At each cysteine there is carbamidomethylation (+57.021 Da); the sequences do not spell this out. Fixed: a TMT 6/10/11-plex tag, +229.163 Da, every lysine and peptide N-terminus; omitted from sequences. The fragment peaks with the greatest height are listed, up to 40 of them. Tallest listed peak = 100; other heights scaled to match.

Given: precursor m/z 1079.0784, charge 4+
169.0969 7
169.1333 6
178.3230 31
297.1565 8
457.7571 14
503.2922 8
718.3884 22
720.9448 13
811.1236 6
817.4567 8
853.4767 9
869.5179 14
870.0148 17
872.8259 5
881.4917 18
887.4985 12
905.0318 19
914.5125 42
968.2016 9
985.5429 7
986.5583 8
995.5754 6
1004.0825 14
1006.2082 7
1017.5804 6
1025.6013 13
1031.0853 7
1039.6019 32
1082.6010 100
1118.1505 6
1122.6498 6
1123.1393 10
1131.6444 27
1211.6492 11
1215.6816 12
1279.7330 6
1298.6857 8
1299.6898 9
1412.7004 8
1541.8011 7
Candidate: RVEIQMPKPAEAPTAPSPAQTLENSEPAPVSQLQSR [0.99]
Calculated mass: 4312.2891 Da | Mass error: -1.1 ppm | Intensity explained: 78% | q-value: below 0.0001 | Taxon: Homo sapiens | Precursor neutral mass: 4312.284 Da
Fragment matches:
503.2922 y4
718.3884 y6
817.4567 y7
914.5125 y8
457.7571 y8^2
985.5429 y9
1082.6010 y10
1211.6492 y11
1298.6857 y12
1412.7004 y13
986.5583 b6
720.9448 b8^2
869.5179 b11^2
905.0318 b12^2
1004.0825 b14^2
1039.6019 b15^2
1131.6444 b17^2
1215.6816 b19^2
1279.7330 b20^2
853.4767 b20^3
995.5754 b14-NH3^2
1031.0853 b15-NH3^2
1122.6498 b17-H2O^2
1123.1393 b17-NH3^2
169.0969 PA internal
297.1565 PAQ internal
870.0148 b11^2 M+1
1299.6898 y12 M+1

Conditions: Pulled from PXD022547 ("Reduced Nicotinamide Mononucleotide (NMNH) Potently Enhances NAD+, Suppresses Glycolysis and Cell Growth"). Taxon: Homo sapiens. Experimental condition: material: cultured cells. The digestion used trypsin. Fragmentation: HCD; instrument: Orbitrap Fusion Lumos.